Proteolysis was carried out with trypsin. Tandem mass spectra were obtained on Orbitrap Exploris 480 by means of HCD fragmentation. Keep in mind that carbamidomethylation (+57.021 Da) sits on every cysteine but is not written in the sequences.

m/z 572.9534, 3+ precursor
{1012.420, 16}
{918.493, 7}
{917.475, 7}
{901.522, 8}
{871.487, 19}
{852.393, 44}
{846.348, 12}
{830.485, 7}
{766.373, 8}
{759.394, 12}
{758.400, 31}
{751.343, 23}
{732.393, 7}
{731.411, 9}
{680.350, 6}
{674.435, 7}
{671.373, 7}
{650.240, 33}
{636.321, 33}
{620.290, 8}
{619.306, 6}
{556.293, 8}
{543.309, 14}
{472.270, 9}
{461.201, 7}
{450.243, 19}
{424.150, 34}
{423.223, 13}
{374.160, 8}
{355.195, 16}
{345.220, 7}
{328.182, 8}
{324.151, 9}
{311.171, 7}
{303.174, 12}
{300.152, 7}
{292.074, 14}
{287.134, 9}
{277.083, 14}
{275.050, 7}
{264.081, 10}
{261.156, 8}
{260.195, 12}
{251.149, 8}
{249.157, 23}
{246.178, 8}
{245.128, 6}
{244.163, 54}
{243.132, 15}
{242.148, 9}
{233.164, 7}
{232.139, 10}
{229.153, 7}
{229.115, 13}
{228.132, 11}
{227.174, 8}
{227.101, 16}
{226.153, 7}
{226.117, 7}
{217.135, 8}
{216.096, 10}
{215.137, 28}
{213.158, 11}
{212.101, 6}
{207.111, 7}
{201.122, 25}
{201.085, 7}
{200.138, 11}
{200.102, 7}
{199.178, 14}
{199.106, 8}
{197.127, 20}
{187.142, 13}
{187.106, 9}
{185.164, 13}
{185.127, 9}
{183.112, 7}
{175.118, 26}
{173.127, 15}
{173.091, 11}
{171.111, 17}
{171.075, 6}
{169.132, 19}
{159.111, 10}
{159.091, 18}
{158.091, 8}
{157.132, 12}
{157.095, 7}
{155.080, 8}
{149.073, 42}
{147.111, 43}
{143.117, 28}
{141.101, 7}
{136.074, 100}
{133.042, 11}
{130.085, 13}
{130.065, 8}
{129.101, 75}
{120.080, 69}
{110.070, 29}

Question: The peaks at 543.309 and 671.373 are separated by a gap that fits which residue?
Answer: A difference of 128.064 is observed; it matches glutamine (Q), residue mass 128.059.

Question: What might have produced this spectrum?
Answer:
1. M(+15.99)EFPEPVISQAVEPK (0.99)

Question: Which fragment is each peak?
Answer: [(129.10, "y1-H2O"), (120.08, "imm F"), (244.16, "y2"), (147.11, "y1"), (424.15, "b3"), (650.24, "b5"), (758.40, "y7"), (871.49, "y8"), (355.20, "y3-H2O"), (543.31, "y5"), (277.08, "b2"), (423.22, "int PEPV"), (130.09, "y1-NH3"), (187.11, "y3^2"), (472.27, "y4"), (287.13, "int SQA"), (324.15, "int PEP"), (226.15, "y2-H2O"), (300.15, "int AVE"), (671.37, "y6")]
Likely also present: MCTDWFAGR [z=2] - y1 175.12, y2 232.14, b2 292.07, y3 303.17, y4 450.24, y5 636.32, y6 751.34, y7 852.39, y8 1012.42